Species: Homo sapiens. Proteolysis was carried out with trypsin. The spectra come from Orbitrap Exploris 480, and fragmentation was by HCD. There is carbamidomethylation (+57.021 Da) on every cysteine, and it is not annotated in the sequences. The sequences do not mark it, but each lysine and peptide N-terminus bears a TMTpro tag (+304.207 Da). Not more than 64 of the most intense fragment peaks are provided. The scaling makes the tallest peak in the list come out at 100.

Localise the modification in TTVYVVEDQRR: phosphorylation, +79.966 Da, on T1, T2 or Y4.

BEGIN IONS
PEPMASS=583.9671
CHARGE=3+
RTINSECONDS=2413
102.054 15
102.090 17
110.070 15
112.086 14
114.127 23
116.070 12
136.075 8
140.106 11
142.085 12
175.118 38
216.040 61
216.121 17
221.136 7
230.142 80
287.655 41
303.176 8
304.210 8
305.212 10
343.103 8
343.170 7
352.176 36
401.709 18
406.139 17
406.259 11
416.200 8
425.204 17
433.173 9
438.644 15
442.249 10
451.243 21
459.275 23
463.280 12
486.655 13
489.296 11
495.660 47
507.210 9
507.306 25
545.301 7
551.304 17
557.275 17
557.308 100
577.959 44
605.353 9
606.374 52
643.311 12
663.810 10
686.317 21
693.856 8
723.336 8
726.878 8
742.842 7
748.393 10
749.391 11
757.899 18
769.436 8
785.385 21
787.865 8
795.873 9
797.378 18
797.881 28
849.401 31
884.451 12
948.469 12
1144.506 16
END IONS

Agreement with b2 at 507.306, b3 at 606.374 and y8 at 1144.506 is found for Y4 but not for T2. Agreement with b2 at 507.306, b3 at 606.374 and y8 at 1144.506 is found for Y4 but not for T1. The modification is on Y4: TTVY[+79.9663]VVEDQRR.

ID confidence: high, 99%
Identified fragments: {"175.12": "y1", "459.28": "y3", "230.14": "y3^2", "287.66": "y4^2", "352.18": "y5^2", "401.71": "y6^2", "451.24": "y7^2", "1144.51": "y8", "406.26": "b1", "507.31": "b2", "606.37": "b3", "849.40": "b4", "948.47": "b5", "442.25": "y3-NH3", "557.28": "y4-NH3", "686.32": "y5-NH3", "343.17": "y5-H2O^2", "785.39": "y6-NH3", "884.45": "y7-NH3", "663.81": "y10-H2O^2", "489.30": "b2-H2O", "551.30": "p-H3PO4^3", "577.96": "p-H2O^3", "343.10": "internal-VY[+79.9663]", "102.05": "immonium E", "112.09": "immonium R-NH3", "136.08": "immonium Y", "216.04": "immonium Y(ph)", "305.21": "cleaved tag"}